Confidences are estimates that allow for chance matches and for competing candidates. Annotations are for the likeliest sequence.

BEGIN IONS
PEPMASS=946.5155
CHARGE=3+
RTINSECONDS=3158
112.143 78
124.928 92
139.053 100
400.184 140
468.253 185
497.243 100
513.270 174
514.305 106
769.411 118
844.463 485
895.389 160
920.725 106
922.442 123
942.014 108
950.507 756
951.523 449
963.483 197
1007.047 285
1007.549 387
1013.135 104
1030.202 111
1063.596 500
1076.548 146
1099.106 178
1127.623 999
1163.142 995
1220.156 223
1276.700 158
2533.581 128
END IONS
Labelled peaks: 963.48 (y9) | 844.46 (y16^2) | 950.51 (y18^2 +PD) | 1007.05 (y19^2 +I) | 1063.60 (y20^2 +L) | 1099.11 (y21^2 +A) | 1127.62 (y22^2 +G) | 1163.14 (y23^2 +A) | 1276.70 (y25^2 +NL) | 400.18 (b4) | 513.27 (b5 +L) | 1007.55 (y19^2 13C)
Best candidate: VGENLAGALIPDGRADVLLGFELAEAAR, fairly confident
Mods: none | Formula: C125H205N35O40 | Theoretical neutral mass: 2836.5083 Da | Intensity explained: 68% | Bond coverage: 10 of 27 | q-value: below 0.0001

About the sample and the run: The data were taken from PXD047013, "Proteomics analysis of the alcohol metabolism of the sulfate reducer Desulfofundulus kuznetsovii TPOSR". Species of origin: Desulfofundulus sp. TPOSR. Sample conditions: strain: TPOSR (DSM 110707); genome: GCF_011393055.1; material: cells; treatment: lactate (20 mM) as electron donor; time: mid-exponential phase. Digestion of the proteins employed trypsin. Peptides were fragmented with HCD and the spectra were recorded on Orbitrap Exploris 480.